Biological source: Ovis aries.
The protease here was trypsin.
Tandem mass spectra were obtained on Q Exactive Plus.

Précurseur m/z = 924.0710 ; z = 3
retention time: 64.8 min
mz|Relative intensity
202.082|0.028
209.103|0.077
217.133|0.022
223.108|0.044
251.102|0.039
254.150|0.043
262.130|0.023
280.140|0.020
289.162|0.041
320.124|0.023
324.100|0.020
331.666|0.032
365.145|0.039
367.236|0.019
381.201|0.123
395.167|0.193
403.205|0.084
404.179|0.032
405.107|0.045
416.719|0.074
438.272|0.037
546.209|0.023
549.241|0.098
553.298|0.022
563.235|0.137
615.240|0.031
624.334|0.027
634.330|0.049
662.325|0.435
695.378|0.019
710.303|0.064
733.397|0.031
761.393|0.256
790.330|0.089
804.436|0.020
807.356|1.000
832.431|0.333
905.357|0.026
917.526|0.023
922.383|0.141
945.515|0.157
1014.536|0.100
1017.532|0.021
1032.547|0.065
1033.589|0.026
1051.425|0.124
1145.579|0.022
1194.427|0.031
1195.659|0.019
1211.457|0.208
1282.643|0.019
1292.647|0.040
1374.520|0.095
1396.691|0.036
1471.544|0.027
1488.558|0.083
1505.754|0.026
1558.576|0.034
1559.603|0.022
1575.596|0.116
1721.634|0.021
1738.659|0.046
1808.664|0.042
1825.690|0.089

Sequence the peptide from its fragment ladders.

Since the precursor at m/z 924.0710 has charge 3+, its neutral mass is 2769.191 Da.

y series read C-terminus first; origin at water plus a proton (19.018):
y2 289.162: +270.144 = a gap that could be N + R
y3 403.205: +114.043 = N
y4 563.235: +160.030 = C(+57.02)
y5 710.303: +147.068 = F
y6 807.356: +97.053 = P
y7 922.383: +115.027 = D
y8 1051.425: +129.042 = E
y9 1211.457: +160.032 = C(+57.02)
y10 1374.520: +163.063 = Y
y11 1488.558: +114.038 = N
y12 1575.596: +87.038 = S
y13 1738.659: +163.063 = Y
y14 1825.690: +87.031 = S
Subtracting the last y ion from MH+: 944.51 = unidentified residues

Start at 1.007 (a proton) and follow the b series from the N-terminus:
b2 209.103: +208.096 = a gap that could be A + H
b3 280.140: +71.037 = A
b4 395.167: +115.027 = D
b6 549.241: +154.074 = a gap that could be G + P
b7 662.325: +113.084 = L/I
b8 761.393: +99.068 = V
b9 832.431: +71.038 = A
b10 945.515: +113.084 = L/I
b11 1032.547: +87.032 = S
b13 1282.643: +250.096 = a gap that could be S + Y
b14 1396.691: +114.048 = N

These steps get as far as [gap 208.096]AD[gap 154.074]LVALSYSNYC[+57.0215]EDPFC[+57.0215]N[gap 270.144], leaving the gaps open. Read L as L or I.

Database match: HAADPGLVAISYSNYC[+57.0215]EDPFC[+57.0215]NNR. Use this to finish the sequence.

HA weighs 208.096, for the gap of 208.096.
PG weighs 154.074, for the gap of 154.074.
NR weighs 270.144, for the gap of 270.144.
Total: 2769.191 Da calculated, 2769.191 Da from the precursor.

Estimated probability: 99%
Explained peaks:
m/z 289.16: y2
m/z 403.21: y3
m/z 563.24: y4
m/z 710.30: y5
m/z 807.36: y6
m/z 404.18: y6++
m/z 922.38: y7
m/z 1051.43: y8
m/z 1211.46: y9
m/z 1374.52: y10
m/z 1488.56: y11
m/z 1575.60: y12
m/z 1738.66: y13
m/z 1825.69: y14
m/z 209.10: b2
m/z 280.14: b3
m/z 395.17: b4
m/z 549.24: b6
m/z 662.33: b7
m/z 331.67: b7++
m/z 761.39: b8
m/z 381.20: b8++
m/z 832.43: b9
m/z 416.72: b9++
m/z 945.52: b10
m/z 1032.55: b11
m/z 1282.64: b13
m/z 1396.69: b14
m/z 546.21: y4-NH3
m/z 790.33: y6-NH3
m/z 905.36: y7-NH3
m/z 1194.43: y9-NH3
m/z 1471.54: y11-NH3
m/z 1558.58: y12-NH3
m/z 1721.63: y13-NH3
m/z 1808.66: y14-NH3
m/z 262.13: b3-H2O
m/z 1014.54: b11-H2O
m/z 634.33: a7
m/z 733.40: a8
m/z 804.44: a9
m/z 917.53: a10
m/z 202.08: internal SN
m/z 223.11: internal SY-CO
m/z 251.10: internal SY
m/z 324.10: internal YC[+57.0215]
m/z 365.15: internal YSN
m/z 367.24: internal PGLV
m/z 405.11: internal C[+57.0215]ED
m/z 438.27: internal PGLVA